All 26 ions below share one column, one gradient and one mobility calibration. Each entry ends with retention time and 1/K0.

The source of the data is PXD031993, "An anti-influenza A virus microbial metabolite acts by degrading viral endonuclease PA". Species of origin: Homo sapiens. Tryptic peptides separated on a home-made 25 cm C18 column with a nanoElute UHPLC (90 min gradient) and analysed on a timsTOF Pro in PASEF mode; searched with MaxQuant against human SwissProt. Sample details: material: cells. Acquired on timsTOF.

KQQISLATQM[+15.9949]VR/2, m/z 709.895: 19.1 min, 1/K0 0.987
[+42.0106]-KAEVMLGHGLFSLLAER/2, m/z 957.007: 66.1 min, 1/K0 1.254
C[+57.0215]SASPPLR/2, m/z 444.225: 12.3 min, 1/K0 0.785
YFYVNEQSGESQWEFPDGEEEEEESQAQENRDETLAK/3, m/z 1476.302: 61.1 min, 1/K0 1.192
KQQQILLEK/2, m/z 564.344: 16.6 min, 1/K0 0.937
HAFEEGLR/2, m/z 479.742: 14.8 min, 1/K0 0.875
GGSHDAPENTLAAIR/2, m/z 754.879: 27.5 min, 1/K0 1.029
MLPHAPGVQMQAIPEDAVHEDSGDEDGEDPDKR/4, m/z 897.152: 43.9 min, 1/K0 1.086
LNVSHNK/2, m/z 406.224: 6.8 min, 1/K0 0.787
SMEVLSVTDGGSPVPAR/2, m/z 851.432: 50.4 min, 1/K0 1.060
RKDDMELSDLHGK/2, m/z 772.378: 13.3 min, 1/K0 1.029
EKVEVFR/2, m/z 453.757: 16.2 min, 1/K0 0.810
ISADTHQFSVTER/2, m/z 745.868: 25.0 min, 1/K0 1.022
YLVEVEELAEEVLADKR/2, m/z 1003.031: 84.9 min, 1/K0 1.264
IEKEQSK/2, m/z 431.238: 0.4 min, 1/K0 0.770
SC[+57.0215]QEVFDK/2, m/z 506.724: 14.6 min, 1/K0 0.839
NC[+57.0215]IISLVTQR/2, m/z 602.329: 53.3 min, 1/K0 0.933
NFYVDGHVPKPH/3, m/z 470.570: 25.4 min, 1/K0 0.812
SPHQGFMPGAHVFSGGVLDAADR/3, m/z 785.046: 51.5 min, 1/K0 0.945
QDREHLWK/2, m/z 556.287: 10.6 min, 1/K0 0.880
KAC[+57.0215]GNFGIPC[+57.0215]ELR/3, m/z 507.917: 38.7 min, 1/K0 0.822
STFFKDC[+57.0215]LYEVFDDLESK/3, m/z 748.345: 82.6 min, 1/K0 0.905
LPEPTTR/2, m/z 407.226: 13.2 min, 1/K0 0.763
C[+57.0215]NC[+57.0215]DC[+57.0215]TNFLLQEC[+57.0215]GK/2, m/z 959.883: 44.0 min, 1/K0 1.140
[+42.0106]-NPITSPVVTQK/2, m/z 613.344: 32.6 min, 1/K0 0.928
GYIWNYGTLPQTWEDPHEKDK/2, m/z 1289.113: 61.5 min, 1/K0 1.339